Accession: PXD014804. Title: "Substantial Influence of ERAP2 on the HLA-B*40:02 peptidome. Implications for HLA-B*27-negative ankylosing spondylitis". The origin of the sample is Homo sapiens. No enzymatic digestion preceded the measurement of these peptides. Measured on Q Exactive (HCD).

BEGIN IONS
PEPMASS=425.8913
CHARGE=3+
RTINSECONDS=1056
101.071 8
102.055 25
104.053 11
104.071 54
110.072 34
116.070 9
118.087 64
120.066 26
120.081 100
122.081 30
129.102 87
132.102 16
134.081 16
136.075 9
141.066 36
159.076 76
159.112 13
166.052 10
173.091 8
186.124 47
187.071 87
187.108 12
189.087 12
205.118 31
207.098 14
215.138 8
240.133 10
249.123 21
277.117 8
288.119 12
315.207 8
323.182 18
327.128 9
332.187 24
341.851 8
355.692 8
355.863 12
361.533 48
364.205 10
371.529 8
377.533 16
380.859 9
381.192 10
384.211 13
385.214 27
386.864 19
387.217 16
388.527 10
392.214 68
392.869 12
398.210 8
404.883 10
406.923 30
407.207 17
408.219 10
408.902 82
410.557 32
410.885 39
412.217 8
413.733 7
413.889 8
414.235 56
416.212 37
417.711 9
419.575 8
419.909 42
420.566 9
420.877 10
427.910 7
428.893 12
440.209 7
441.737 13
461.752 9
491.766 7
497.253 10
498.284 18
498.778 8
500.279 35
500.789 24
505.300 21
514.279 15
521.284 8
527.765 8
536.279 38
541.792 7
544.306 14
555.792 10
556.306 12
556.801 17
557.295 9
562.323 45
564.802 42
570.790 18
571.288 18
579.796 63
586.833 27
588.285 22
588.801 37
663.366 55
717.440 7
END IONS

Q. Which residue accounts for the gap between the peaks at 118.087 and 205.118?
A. With a residue mass of 87.032, serine (S) matches the gap of 87.031.

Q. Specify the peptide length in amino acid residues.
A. 10 amino acid residues.

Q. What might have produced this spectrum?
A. FEKRHKNMSV (95%)

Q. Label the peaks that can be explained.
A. 120.081 Imm-F; 118.087 y1+; 579.796 b9++; 564.802 y9++; 536.279 b8++; 500.279 y8++; 110.072 Imm-H; 205.118 y2+; 102.055 Imm-E; 249.123 a2+; 571.288 b9-NH3++; 570.790 b9-H2O++; 187.108 y2-H2O+; 104.053 Imm-M; 555.792 y9-H2O++; 461.752 b7-H2O++; 277.117 b2+; 527.765 b8-NH3++; 491.766 y8-NH3++; 413.733 b6++